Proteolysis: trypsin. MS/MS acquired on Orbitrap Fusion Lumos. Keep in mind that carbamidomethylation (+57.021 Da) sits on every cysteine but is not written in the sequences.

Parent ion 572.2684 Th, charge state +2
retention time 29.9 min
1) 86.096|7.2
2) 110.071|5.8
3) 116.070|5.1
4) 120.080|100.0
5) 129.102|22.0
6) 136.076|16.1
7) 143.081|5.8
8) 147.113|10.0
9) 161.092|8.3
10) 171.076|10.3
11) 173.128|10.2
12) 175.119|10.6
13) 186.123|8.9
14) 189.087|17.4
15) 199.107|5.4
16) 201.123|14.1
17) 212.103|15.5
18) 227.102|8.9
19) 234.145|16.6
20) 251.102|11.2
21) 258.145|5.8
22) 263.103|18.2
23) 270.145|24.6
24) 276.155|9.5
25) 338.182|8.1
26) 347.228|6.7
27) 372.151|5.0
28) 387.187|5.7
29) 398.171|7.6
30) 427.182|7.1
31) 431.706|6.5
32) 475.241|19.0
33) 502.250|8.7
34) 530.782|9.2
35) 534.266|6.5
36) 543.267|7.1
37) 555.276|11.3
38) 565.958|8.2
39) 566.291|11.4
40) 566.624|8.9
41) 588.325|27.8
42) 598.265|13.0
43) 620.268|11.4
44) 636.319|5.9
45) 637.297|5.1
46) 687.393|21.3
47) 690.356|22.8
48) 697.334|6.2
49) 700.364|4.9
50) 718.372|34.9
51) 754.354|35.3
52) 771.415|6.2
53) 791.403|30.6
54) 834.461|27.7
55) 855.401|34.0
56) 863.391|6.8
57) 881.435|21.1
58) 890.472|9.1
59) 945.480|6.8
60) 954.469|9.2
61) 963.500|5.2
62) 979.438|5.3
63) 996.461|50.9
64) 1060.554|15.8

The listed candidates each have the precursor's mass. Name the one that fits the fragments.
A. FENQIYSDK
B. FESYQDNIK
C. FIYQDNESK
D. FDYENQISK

FDYENQISK, labeled D.

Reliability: 99%
Interpreted peaks:
  147.113 y1+ +K
  234.145 y2+ +S
  347.228 y3+ +I
  718.372 y6+ +ENQ
  881.435 y7+ +Y
  996.461 y8+ +D
  263.103 b2+ +FD
  129.102 y1-H2O+
  700.364 y6-H2O+
  979.438 y8-NH3+
  398.171 a3+
  372.151 internal ENQ
  86.096 imm(L/I)
  120.080 imm(F)
  136.076 imm(Y)
Probable second peptide in the scan: QEGKPNPEFVLHYR (3+), giving y1+ 175.119, y2+ 338.182, y3+ 475.241, y4+ 588.325, y5+ 687.393, y6+ 834.461, y7+ 963.500, y8+ 1060.554